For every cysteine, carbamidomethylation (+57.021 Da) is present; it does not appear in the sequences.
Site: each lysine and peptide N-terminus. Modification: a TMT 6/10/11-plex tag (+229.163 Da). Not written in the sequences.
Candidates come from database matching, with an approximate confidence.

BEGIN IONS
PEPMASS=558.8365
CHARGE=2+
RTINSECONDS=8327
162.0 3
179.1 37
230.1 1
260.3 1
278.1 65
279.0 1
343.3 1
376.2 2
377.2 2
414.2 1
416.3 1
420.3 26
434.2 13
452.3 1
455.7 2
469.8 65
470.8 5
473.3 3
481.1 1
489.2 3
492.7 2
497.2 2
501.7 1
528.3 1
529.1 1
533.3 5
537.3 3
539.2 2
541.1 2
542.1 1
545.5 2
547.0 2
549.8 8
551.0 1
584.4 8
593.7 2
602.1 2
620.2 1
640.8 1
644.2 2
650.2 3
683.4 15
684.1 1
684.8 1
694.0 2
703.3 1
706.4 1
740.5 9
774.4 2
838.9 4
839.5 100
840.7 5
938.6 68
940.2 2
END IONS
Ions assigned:
179.1 → y1 +C
278.1 → y2 +V
434.2 → y4 +GV
533.3 → y5 +V
584.4 → b4
683.4 → b5 +V
740.5 → b6 +G
839.5 → b7 +V
938.6 → b8 +V
162.0 → y1-NH3
549.8 → prec-H2O^2
840.7 → b7 M+1
Rank 1: IAGLVGVVC
Chance of being right: 0.99
Modified residues: only the fixed ones; Elemental formula: C47[13C]4H90N11[15N]O13S; Theoretical neutral mass: 1115.6576 Da; Error: +0.8 ppm; Share of listed intensity explained: 67%; Backbone bonds with an ion: 5 of 8; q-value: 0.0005; Source protein: GPR1/FUN34/yaaH family protein (PAPYR_6476, A0ABQ8UF80); Position in protein: 162-170; Species: Paratrimastix pyriformis

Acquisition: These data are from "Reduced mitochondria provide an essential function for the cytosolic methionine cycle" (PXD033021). The material is from Paratrimastix pyriformis. Experimental condition: material: cells; tmt channels: differential centrifugation subcellular fractions (LOPIT). The sample was digested using trypsin. Data were collected with CID fragmentation on Orbitrap Fusion. The fragment scans are low resolution (about ±0.5 m/z).